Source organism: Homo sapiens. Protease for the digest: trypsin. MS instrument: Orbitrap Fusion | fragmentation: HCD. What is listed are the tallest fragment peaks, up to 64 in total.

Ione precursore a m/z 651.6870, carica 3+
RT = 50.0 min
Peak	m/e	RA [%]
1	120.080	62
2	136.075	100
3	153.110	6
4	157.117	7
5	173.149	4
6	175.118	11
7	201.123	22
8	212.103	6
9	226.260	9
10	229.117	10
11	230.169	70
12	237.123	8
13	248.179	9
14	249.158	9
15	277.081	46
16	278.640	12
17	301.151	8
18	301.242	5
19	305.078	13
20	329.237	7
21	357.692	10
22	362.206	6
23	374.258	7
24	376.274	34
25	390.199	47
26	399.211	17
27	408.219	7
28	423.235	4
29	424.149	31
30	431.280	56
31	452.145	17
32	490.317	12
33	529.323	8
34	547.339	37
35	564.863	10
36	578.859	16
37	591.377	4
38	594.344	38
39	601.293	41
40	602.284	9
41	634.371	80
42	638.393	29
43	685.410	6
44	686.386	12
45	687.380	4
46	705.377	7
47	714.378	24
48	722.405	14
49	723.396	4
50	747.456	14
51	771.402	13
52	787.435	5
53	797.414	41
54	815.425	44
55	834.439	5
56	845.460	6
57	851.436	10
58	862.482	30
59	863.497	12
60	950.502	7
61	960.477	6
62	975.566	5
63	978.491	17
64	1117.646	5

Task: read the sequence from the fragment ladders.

Since the precursor at m/z 651.6870 has charge 3+, its neutral mass is 1952.039 Da.

y ladder as read from the C-terminus, with water plus a proton (19.018) as the base:
y1 376.274: +357.256 = K(+229.16)
y2 490.317: +114.043 = N
y3 547.339: +57.022 = G
y4 634.371: +87.032 = S
y5 747.456: +113.085 = L/I
y6 862.482: +115.026 = maybe D
y7 975.566: +113.084 = L/I
Step from the last y ion to MH+: 977.48 = a gap, not read here

Here is the b series, read from the N-terminus and starting from a proton (1.007):
b1 390.199: +389.192 = C(+57.02) with the terminal +229.16
b3 601.293: +211.094 = maybe N + P; order not shown
b4 714.378: +113.085 = L/I
b5 815.425: +101.047 = T
b6 978.491: +163.066 = Y

Reading, N- to C-terminus: (tmt)-C(cam)[211.094 Da]LTYL[115.026 Da]LSGNK(tmt) (unresolved stretches are given as masses). Leu and Ile weigh the same, so both are written L.

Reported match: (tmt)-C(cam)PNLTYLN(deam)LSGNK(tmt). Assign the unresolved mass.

Gap 211.094 -> PN (211.096)
Gap 115.026 -> N(deam) (115.027)
The peptide's calculated mass is 1952.044 Da.

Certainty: 0.99
Annotated peaks: y1 (376.274); y2 (490.317); y3 (547.339); y4 (634.371); y5 (747.456); y6 (862.482); y7 (975.566); b1 (390.199); b3 (601.293); b4 (714.378); b5 (815.425); b6 (978.491); y6-NH3 (845.460); y6-NH3 2+ (423.235); b5-H2O (797.414); b6-H2O (960.477); a1 (362.206); a4 (686.386); a5 (787.435); int(LS) (201.123); int(PN) (212.103); int(LN(deam)) (229.117); immonium Y (136.075); tag ion (230.169)